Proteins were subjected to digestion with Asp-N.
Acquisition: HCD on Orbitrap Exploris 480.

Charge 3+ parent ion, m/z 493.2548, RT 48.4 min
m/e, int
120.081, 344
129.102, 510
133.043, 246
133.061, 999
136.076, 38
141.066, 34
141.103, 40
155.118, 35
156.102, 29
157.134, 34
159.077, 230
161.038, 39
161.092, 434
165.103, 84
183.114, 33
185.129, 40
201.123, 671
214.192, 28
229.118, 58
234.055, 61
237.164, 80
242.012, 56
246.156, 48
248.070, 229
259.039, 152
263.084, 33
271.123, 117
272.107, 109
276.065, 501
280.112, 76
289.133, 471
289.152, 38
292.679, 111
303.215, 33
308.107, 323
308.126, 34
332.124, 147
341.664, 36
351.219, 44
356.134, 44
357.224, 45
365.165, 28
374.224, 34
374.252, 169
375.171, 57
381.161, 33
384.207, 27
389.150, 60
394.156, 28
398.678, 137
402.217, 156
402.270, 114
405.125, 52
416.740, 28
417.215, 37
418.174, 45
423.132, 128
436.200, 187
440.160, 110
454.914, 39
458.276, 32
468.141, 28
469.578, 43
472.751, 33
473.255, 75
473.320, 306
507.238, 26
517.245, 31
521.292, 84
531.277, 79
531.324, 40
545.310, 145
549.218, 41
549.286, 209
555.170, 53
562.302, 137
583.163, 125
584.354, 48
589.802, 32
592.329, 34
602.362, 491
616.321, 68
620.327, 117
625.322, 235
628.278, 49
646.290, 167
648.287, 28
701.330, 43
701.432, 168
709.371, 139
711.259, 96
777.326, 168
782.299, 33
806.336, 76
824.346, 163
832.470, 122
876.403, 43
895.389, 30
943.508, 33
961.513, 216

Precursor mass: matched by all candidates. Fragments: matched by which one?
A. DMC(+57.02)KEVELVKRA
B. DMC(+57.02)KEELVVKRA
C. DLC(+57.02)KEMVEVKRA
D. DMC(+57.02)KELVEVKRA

C

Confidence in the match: 99%
Ions assigned:
- 133.04: imm(C(cam))
- 201.12: a2
- 229.12: b2
- 237.16: y4^2
- 246.16: y2
- 292.68: y5-18^2
- 351.22: y6^2
- 357.22: y3-17
- 374.25: y3
- 389.15: b3
- 402.22: internal LC(+57.02)K
- 416.74: y7^2
- 417.22: y10^3
- 418.17: internal C(+57.02)KE
- 454.91: y11^3
- 472.75: y8-17^2
- 473.32: y4
- 517.25: b4
- 545.31: y9^2
- 549.22: internal C(+57.02)KEM
- 584.35: y5-18
- 602.36: y5
- 616.32: y10-18^2
- 625.32: y10^2
- 628.28: b5-18
- 646.29: b5
- 701.43: y6
- 777.33: b6
- 832.47: y7
- 876.40: b7
- 943.51: y8-18
- 961.51: y8